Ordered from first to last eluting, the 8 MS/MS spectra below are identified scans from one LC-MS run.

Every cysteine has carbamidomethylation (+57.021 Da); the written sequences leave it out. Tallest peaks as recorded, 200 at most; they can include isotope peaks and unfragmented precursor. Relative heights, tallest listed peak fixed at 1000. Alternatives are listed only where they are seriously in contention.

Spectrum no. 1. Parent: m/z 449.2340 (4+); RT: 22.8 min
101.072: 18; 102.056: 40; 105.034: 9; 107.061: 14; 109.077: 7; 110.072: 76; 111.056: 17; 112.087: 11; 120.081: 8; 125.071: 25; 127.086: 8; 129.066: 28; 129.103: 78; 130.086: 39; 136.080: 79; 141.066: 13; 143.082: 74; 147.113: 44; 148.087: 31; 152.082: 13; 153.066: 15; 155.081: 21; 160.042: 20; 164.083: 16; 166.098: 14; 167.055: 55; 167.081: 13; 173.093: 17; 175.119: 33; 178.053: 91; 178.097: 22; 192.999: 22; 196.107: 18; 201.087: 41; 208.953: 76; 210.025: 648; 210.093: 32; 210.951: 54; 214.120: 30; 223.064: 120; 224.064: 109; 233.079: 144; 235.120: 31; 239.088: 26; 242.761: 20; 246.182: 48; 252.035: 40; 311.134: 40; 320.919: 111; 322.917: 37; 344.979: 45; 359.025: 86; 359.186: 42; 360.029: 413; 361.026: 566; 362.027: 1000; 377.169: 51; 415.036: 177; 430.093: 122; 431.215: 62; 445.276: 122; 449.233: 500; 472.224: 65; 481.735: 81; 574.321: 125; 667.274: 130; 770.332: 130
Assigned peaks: [(101.072, "imm. Q"), (102.056, "imm. E"), (110.072, "imm. H"), (125.071, "b2-H2O"), (129.103, "y1-H2O"), (130.086, "y1-NH3"), (143.082, "b2"), (147.113, "y1"), (196.107, "b3-H2O"), (214.120, "b3"), (246.182, "y2"), (431.215, "b9-NH3²⁺"), (445.276, "y4"), (449.233, "prec⁴⁺"), (574.321, "y5")]
Candidates, best first:
1) AAAEQHKAAAEAAEAQVK	fairly confident

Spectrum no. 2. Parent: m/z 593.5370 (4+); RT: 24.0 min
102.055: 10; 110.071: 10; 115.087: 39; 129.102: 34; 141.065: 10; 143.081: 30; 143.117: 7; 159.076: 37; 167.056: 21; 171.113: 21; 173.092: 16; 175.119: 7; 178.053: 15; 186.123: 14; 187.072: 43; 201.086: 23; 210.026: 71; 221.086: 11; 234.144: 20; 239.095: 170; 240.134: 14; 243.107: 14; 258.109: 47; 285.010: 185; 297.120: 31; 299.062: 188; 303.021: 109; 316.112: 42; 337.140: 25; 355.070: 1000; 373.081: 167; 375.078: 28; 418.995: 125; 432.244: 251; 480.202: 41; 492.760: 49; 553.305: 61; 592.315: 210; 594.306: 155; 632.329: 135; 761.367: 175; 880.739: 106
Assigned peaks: [(102.055, "imm. E"), (115.087, "a2"), (129.102, "y1-H2O"), (143.081, "b2"), (234.144, "y2"), (243.107, "NAG internal"), (258.109, "b3"), (316.112, "DAE internal"), (432.244, "y4"), (632.329, "y6"), (761.367, "y7")]
Candidates, best first:
1) AADAEANAGKPKEEEVEAEPTSK	fairly confident

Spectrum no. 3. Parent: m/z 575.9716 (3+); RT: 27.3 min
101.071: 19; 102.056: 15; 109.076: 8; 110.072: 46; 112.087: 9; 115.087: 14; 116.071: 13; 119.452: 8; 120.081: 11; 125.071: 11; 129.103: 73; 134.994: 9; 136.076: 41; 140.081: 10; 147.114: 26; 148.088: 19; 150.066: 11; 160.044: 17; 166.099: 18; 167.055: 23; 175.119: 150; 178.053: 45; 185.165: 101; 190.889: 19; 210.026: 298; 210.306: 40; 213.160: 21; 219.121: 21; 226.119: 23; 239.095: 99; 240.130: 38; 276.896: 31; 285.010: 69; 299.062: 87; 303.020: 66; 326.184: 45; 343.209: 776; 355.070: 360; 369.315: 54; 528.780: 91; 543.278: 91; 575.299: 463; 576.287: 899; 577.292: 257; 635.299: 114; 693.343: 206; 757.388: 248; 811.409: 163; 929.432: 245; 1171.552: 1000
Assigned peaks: [(101.071, "imm. Q"), (112.087, "imm. R-NH3"), (175.119, "y1"), (185.165, "a2"), (213.160, "b2"), (326.184, "y3-NH3"), (343.209, "y3"), (528.780, "y10²⁺"), (693.343, "y13²⁺"), (757.388, "y14²⁺")]
Candidates, best first:
1) IVQNNTGASNRLDPAR	fairly confident

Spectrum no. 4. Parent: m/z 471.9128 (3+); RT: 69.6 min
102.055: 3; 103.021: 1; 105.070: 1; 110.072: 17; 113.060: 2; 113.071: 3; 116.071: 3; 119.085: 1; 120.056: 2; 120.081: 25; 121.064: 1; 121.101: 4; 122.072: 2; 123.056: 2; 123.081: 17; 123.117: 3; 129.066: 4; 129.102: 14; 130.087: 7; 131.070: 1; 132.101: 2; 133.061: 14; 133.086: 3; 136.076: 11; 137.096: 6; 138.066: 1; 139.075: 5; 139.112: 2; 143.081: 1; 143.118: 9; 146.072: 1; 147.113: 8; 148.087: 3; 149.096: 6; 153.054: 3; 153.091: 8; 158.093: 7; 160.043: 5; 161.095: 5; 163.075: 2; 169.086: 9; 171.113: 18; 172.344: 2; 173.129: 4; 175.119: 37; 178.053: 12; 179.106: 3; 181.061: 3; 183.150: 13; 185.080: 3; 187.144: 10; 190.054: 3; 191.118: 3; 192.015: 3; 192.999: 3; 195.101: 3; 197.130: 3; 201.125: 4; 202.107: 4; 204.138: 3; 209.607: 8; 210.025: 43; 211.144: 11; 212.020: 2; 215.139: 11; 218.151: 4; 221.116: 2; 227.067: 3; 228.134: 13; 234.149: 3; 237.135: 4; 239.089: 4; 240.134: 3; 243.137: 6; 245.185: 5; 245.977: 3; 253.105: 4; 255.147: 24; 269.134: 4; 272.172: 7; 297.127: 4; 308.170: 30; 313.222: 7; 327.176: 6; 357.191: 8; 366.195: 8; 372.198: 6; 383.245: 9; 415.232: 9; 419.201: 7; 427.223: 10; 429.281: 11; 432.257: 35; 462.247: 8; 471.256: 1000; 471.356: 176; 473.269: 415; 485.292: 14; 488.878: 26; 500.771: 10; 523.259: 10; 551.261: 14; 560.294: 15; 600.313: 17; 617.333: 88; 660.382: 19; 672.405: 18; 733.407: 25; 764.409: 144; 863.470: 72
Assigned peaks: [(110.072, "imm. H"), (120.081, "imm. F"), (143.118, "GL-CO internal"), (158.093, "y1-NH3"), (171.113, "GL internal"), (173.129, "SL-CO internal"), (175.119, "y1"), (201.125, "SL internal"), (227.067, "b2-NH3"), (237.135, "HV internal"), (308.170, "GLH internal"), (415.232, "y4-NH3"), (419.201, "b8-NH3²⁺"), (432.257, "y4"), (500.771, "y9²⁺"), (551.261, "b5"), (600.313, "y6-NH3"), (617.333, "y6"), (764.409, "y7"), (863.470, "y8")]
Candidates, best first:
1) DQGLHVFGQGSLR	confident

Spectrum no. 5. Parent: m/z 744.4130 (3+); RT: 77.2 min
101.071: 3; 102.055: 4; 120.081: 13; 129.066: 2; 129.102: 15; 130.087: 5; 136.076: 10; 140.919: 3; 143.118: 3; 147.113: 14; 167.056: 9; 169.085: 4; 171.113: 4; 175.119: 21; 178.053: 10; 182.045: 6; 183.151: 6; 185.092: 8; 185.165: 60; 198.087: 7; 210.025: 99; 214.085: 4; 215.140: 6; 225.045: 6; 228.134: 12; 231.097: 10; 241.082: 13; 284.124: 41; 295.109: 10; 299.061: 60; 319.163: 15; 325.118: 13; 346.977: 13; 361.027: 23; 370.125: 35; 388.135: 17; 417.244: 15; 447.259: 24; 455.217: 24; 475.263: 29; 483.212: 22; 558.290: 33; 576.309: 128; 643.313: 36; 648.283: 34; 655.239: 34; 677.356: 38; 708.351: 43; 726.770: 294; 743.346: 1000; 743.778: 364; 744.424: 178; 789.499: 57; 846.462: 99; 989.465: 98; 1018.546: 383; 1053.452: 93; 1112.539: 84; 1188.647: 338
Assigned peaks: [(101.071, "imm. Q"), (129.102, "y1-H2O"), (130.087, "y1-NH3"), (147.113, "y1"), (185.165, "a2"), (319.163, "y3"), (447.259, "y4"), (558.290, "y5-NH3"), (846.462, "y8"), (1018.546, "y10"), (1188.647, "y12")]
Candidates, best first:
1) LVINSTTASGVGITATAVQKGDK	fairly confident
Probably mixed in: EEELFM[Oxidation]PDAVDM[Oxidation]NTTATQR, 3+, precursor 743.99. Ions: y1 175.119, b3 388.135, y4 475.263, y5 576.309, b5 648.283, y6 677.356

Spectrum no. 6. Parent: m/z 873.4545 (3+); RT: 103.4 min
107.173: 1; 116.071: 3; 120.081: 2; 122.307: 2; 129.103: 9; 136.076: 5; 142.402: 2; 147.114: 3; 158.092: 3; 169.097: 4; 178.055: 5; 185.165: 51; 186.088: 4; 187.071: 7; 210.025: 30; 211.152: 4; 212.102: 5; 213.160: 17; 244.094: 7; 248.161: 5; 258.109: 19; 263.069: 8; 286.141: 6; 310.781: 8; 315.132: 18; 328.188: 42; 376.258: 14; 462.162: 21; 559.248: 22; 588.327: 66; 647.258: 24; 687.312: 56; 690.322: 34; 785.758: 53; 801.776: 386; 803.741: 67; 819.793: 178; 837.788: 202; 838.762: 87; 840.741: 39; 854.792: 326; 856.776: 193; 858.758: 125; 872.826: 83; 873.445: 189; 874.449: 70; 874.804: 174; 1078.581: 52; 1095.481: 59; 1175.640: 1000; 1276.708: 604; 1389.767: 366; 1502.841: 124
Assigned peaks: [(116.071, "y2-NH3²⁺"), (120.081, "imm. F"), (129.103, "y1-H2O"), (147.114, "y1"), (158.092, "AN-CO internal"), (185.165, "a2"), (186.088, "AN internal"), (187.071, "DA internal"), (212.102, "PN internal"), (213.160, "b2"), (244.094, "DQ internal"), (248.161, "y2"), (258.109, "DAA internal"), (263.069, "M[Oxidation]D internal"), (286.141, "VDA internal"), (315.132, "DQA internal"), (328.188, "b3"), (376.258, "y3"), (559.248, "PNEFA internal"), (588.327, "y10²⁺"), (687.312, "PNEFAQ internal"), (1078.581, "y9"), (1175.640, "y10"), (1276.708, "y11"), (1389.767, "y12"), (1502.841, "y13")]
Candidates, best first:
1) LVDAANAM[Oxidation]DQAIITPNEFAQIKTK	fairly confident

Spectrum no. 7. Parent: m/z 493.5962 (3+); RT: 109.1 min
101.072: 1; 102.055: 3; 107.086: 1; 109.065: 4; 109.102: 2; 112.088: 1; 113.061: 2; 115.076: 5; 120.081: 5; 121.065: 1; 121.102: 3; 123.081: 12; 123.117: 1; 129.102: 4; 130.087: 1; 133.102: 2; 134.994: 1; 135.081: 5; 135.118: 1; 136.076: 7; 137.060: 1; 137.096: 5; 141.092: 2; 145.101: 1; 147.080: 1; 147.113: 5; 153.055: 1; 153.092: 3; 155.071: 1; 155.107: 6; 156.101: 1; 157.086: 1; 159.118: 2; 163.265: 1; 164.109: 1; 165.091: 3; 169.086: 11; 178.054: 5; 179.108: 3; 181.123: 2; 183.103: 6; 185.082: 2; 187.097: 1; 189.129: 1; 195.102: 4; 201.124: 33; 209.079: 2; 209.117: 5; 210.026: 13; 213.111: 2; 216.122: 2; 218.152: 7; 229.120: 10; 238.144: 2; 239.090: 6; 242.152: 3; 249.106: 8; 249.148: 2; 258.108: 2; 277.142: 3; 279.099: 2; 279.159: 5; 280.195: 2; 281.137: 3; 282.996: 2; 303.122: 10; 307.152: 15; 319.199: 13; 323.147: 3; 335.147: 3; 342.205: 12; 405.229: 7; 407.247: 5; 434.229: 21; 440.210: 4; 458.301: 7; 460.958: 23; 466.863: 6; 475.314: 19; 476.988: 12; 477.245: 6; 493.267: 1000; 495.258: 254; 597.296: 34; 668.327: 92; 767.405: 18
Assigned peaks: [(102.055, "imm. E"), (129.102, "y1-H2O"), (130.087, "y1-NH3"), (136.076, "imm. Y"), (147.113, "y1"), (201.124, "a2"), (218.152, "y2"), (229.120, "b2"), (242.152, "LGA internal"), (258.108, "GAE internal"), (319.199, "y3"), (342.205, "b3"), (434.229, "y4"), (440.210, "y8-NH3²⁺"), (597.296, "y5"), (668.327, "y6"), (767.405, "y7")]
Candidates, best first:
1) DILLGAEVAYDTAK	confident

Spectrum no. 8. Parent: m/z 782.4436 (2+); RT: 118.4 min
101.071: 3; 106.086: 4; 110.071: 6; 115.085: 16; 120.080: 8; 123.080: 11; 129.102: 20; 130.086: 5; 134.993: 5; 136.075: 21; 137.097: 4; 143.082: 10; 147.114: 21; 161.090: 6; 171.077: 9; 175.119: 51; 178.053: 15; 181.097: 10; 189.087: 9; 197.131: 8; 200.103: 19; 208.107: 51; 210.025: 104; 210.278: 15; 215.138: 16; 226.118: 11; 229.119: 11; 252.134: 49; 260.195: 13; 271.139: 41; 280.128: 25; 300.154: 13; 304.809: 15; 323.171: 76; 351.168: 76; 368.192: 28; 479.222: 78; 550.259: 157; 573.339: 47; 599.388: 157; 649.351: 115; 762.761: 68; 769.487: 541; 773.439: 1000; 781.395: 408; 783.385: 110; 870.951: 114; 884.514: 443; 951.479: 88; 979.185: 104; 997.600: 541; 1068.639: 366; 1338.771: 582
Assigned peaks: [(101.071, "a1"), (143.082, "AA internal"), (175.119, "y1"), (200.103, "AQ internal"), (208.107, "b2-H2O"), (215.138, "TL internal"), (226.118, "b2"), (229.119, "ID internal"), (271.139, "AAQ internal"), (280.128, "b3-NH3"), (300.154, "AID internal"), (351.168, "b4-NH3"), (368.192, "b4"), (479.222, "b5-NH3"), (550.259, "b6-NH3"), (599.388, "y5"), (769.487, "y7"), (773.439, "prec-H2O²⁺"), (884.514, "y8"), (997.600, "y9"), (1068.639, "y10"), (1338.771, "y13")]
Candidates, best first:
1) QPAAQAIDGLPTLLR	confident

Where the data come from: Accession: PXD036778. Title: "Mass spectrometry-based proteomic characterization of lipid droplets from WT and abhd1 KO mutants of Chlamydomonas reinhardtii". The specimen is from Chlamydomonas reinhardtii. Lipid droplets were isolated from nitrogen-starved Chlamydomonas reinhardtii wild type and two abhd1 insertional knockout mutants. Label-free proteomics compares the LD protein composition between the mutants and wild type, with three replicates each. Cleavage enzyme: trypsin. Acquisition instrument: Q Exactive HF.